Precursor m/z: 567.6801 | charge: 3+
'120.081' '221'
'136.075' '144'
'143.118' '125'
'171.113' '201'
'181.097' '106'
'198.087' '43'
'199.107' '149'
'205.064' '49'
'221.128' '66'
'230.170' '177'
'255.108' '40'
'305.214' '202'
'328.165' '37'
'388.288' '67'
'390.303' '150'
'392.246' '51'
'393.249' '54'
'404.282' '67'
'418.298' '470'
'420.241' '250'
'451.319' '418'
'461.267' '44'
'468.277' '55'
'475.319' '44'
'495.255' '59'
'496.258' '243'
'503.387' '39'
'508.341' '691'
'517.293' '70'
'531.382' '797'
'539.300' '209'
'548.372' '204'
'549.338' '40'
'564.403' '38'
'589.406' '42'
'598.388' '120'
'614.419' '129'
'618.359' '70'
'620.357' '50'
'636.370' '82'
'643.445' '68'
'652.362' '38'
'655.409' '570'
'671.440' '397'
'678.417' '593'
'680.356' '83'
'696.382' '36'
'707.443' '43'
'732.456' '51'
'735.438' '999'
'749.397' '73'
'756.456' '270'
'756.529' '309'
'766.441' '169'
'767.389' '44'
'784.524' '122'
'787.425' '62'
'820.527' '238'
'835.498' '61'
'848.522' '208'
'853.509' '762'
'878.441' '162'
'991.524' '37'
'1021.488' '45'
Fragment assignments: 735.44 (b4+); 531.38 (b2+); 853.51 (y5+); 508.34 (y2+); 678.42 (b3+); 655.41 (y3+); 418.30 (b1+); 451.32 (y1+); 671.44 (b4-CH4SO+); 756.46 (y4+); 820.53 (a5+); 120.08 (imm(F)); 848.52 (b5+); 305.21 (cleaved tag); 171.11 (int(GI)); 390.30 (a1+); 199.11 (int(PT)); 614.42 (b3-CH4SO+); 143.12 (int(GI-CO)); 784.52 (b5-CH4SO+); 181.10 (int(PT-H2O)); 835.50 (y5-H2O+); 205.06 (int(M[Oxidation]G)); 707.44 (a4+); 503.39 (a2+)
Proposed peptide: [TMTpro]-LLM[Oxidation]GIPTFGK[TMTpro]
Certainty: 99%
Mods: a TMTpro tag on the N-terminus, oxidation on M3 and a TMTpro tag on K10; Molecular formula: C67[13C]14H135N13[15N]4O19S; Calculated mass: 1700.0192 Da; Precursor mass error: -0.4 ppm; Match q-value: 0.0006; Protein's organism: Mus musculus

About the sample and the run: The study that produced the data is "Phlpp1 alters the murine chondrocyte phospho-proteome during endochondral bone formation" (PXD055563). Material from Mus musculus was analysed. Recorded for this sample: material: chondrocytes; extract: total protein (unenriched); fraction: 03. The digest was prepared with trypsin. The peptides were measured on Orbitrap Fusion Lumos.